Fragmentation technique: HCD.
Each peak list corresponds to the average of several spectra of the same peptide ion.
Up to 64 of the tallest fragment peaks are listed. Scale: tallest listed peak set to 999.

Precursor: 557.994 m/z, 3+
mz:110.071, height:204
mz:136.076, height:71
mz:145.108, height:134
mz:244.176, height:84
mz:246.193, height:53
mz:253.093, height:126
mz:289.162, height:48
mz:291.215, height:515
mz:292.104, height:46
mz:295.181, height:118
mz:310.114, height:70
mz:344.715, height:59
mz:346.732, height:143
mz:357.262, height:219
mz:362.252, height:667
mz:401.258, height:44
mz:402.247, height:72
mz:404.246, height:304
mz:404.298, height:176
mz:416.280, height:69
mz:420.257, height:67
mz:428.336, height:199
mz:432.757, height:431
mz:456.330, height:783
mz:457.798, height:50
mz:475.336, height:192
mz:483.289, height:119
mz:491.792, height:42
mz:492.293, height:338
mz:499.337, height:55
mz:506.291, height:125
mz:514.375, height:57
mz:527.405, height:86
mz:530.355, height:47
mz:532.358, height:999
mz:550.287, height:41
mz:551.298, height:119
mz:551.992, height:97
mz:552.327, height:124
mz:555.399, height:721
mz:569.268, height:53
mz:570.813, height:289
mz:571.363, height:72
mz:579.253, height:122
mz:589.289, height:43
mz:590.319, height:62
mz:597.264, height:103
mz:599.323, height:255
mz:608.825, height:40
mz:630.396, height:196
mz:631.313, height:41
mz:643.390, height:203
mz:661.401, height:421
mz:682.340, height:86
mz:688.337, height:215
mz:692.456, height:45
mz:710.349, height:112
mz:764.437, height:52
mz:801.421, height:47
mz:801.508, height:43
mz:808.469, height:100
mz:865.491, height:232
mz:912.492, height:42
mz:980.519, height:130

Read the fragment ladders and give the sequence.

The precursor's neutral mass is 1670.960 Da, given m/z 557.994 and charge 3+.

y series, reading in from the C-terminus, initial value water plus a proton (19.018):
y1 291.215: +272.197 = K(+144.10)
y2 362.252: +71.037 = A
y3 475.336: +113.084 = L/I
y4 532.358: +57.022 = G
y5 661.401: +129.043 = E
y6 808.469: +147.068 = F
y7 865.491: +57.022 = G
y8 980.519: +115.028 = D
From the final y ion to the full peptide (MH+): 691.45 = a gap, left open

Series: b; read from: N-terminus; start: a proton (1.007):
b1 244.176: +243.169 = V with the terminal +144.10
b2 357.262: +113.086 = L/I
b3 456.330: +99.068 = V
b4 555.399: +99.069 = V
b5 692.456: +137.057 = H

Peptide: (itraq4)-VLVVHDGFEGLAK(itraq4) | calculated mass: 1670.960 Da. Caveat: nothing in these steps tells L from I.

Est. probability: 99%
Matched peaks:
- 110.07: imm H
- 145.11: tag ion
- 244.18: b1
- 253.09: internal HD
- 291.22: y1
- 310.11: internal HDG
- 346.73: b5^2+
- 357.26: b2
- 362.25: y2
- 404.25: b6^2+
- 428.34: a3
- 432.76: b7^2+
- 456.33: b3
- 475.34: y3
- 506.29: b8^2+
- 527.41: a4
- 532.36: y4
- 550.29: y9-H2O^2+
- 551.99: parent-H2O^3+
- 552.33: parent-H2O^3+ isotope
- 555.40: b4
- 570.81: b9^2+
- 590.32: b10-H2O^2+
- 599.32: b10^2+
- 608.83: y10^2+
- 643.39: y5-H2O
- 661.40: y5
- 692.46: b5
- 808.47: y6
- 865.49: y7
- 980.52: y8